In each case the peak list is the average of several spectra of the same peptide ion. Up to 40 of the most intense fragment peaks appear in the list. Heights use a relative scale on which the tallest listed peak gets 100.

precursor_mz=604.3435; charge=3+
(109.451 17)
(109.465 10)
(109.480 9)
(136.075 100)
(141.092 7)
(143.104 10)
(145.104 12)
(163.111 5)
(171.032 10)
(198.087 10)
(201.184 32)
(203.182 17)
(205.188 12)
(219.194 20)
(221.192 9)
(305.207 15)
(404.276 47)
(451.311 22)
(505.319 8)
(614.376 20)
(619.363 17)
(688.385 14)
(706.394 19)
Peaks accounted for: 136.075 immonium Y | 305.207 intact tag | 404.276 b(1) | 451.311 y(1) | 505.319 b(2) | 614.376 y(2) | 619.363 b(3) | 688.385 b(4)-H2O | 706.394 b(4)
Assignment: [iTRAQ8plex]-VTNSYQSIYK[iTRAQ8plex] 99%
Calculated mass: 1810.0086 Da
Backbone bonds with an ion: 6 of 9

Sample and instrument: Taxon: Arabidopsis thaliana. Which fragmentation method? HCD.